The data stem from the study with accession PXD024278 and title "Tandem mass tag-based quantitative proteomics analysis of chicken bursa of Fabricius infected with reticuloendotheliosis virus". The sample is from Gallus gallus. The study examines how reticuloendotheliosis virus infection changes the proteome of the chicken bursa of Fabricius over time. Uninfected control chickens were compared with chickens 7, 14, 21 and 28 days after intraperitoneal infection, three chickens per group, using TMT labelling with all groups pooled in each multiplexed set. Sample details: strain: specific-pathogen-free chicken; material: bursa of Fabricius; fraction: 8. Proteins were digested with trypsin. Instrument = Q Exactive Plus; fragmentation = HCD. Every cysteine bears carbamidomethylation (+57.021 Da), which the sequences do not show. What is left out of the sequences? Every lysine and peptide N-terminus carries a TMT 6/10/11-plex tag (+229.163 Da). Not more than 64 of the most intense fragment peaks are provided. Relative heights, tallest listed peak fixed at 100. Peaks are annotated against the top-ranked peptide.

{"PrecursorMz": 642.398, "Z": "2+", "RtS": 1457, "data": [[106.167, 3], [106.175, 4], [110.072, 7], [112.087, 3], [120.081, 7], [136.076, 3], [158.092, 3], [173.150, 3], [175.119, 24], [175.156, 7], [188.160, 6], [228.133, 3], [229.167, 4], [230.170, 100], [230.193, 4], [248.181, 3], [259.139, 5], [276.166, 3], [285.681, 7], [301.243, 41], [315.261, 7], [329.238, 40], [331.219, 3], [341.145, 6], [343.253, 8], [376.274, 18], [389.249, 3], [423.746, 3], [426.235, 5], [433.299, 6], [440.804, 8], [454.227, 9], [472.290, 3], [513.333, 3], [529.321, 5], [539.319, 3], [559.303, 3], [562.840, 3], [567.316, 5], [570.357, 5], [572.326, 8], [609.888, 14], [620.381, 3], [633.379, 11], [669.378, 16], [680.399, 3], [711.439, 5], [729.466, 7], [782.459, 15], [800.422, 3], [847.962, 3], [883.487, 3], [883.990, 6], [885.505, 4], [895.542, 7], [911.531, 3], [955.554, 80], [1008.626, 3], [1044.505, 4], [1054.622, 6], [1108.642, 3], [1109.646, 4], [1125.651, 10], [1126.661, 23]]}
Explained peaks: 112.087 is imm R-NH3, 158.092 is y1-NH3, 175.119 is y1, 228.133 is NI internal, 230.170 is whole tag, 259.139 is y2-NH3, 276.166 is y2, 301.243 is a1, 329.238 is b1, 341.145 is PEN internal, 389.249 is y3, 454.227 is PENI internal, 567.316 is PENII internal, 669.378 is b4, 680.399 is PENIII internal, 729.466 is y6, 782.459 is b5, 895.542 is b6, 955.554 is y8, 1008.626 is b7
What it could be:
  VPENIIITR (99%)
Modified residues: only the fixed ones
Formula: C55[13C]4H103N14[15N]O16
Theoretical neutral mass: 1282.7812 Da
Bond coverage: 7 of 8
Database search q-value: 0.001
Protein: Structural maintenance of chromosomes protein 5 (SMC5, Q5ZJY5)
Taxon: Gallus gallus
Neutral mass: 1282.781 Da